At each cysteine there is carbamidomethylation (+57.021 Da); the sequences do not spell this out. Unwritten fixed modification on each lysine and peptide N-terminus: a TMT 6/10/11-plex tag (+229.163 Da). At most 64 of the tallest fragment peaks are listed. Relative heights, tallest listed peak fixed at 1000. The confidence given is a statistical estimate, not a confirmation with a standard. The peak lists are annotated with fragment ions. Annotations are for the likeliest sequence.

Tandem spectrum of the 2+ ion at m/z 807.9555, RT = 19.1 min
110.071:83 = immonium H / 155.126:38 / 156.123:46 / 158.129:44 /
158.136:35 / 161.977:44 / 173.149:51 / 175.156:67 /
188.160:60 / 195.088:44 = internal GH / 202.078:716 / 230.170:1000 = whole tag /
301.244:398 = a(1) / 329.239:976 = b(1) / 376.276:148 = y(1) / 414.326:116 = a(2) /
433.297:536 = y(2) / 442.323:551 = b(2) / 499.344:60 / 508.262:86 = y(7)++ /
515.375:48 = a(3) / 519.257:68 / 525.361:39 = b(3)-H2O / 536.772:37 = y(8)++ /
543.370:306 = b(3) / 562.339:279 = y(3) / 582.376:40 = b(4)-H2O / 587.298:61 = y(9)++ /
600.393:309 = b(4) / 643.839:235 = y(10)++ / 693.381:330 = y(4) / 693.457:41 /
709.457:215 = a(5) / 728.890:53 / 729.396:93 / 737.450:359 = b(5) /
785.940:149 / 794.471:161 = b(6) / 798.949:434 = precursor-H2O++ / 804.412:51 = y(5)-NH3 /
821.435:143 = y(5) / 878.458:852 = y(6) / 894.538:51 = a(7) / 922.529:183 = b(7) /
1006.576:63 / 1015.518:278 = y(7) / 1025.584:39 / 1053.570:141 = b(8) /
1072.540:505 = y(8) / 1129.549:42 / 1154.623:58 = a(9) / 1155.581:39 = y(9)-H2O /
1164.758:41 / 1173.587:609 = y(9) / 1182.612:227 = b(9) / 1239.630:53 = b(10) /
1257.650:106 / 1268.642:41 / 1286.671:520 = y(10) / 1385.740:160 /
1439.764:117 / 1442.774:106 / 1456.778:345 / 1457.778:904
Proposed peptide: VITGHGQMEGK, 99%
Formula: C64[13C]8H121N17[15N]2O20S
Theoretical neutral mass: 1613.8965 Da
Share of listed intensity explained: 75%
Cleavages seen: 10 of 10
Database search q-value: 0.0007

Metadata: The sample comes from Chryseobacterium sp. P567. Protease: trypsin. Run on Orbitrap Exploris 480, fragmented with HCD.